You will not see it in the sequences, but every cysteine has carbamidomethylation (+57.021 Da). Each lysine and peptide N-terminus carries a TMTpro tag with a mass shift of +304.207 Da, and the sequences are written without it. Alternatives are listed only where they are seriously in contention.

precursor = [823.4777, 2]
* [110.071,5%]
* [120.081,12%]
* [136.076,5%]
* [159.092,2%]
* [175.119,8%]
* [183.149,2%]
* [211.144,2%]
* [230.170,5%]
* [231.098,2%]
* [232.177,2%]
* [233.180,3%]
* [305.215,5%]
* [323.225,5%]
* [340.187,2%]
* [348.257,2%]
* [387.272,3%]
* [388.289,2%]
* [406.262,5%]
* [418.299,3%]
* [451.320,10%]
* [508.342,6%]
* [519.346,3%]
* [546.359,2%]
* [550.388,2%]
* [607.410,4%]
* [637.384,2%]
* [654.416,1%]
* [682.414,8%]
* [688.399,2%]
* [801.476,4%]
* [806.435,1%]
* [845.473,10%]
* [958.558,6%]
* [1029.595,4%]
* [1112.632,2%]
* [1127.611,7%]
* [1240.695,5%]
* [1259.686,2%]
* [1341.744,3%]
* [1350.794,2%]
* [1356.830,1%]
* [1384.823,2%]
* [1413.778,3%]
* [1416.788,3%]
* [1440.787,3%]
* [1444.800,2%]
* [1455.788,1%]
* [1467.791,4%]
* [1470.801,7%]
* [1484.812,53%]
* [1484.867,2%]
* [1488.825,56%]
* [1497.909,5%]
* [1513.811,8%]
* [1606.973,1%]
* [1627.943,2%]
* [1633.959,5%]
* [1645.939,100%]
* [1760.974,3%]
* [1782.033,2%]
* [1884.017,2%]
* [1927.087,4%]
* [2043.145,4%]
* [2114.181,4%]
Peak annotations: y1+ at 175.119, y3+ at 387.272, y6+ at 688.399, y7+ at 801.476, y9+ at 1127.611, y10+ at 1240.695, b1+ at 406.262, b2+ at 519.346, b3+ at 682.414, b4+ at 845.473, b5+ at 958.558, b6+ at 1029.595, b8+ at 1259.686, b7-H2O+ at 1112.632, a3+ at 654.416, prec+ at 1645.939, immonium Y at 136.076, cleaved tag at 305.215
Matches:
1) TIYYLATELVR - 99%
Modifications: only the fixed ones | Formula: C71[13C]7H125N15[15N]2O21 | Calculated monoisotopic mass: 1644.9411 Da | Precursor error: -0.2 ppm

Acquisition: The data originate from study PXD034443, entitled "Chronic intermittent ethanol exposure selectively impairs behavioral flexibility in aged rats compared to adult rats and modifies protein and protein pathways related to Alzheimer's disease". This sample is of Rattus norvegicus origin. The sample: material: hippocampus; time: aged (70 weeks old at start); tmt mix: ethanol gavage and water gavage rats; fraction: 15. Proteins were proteolysed with trypsin. These spectra were measured on Q Exactive HF.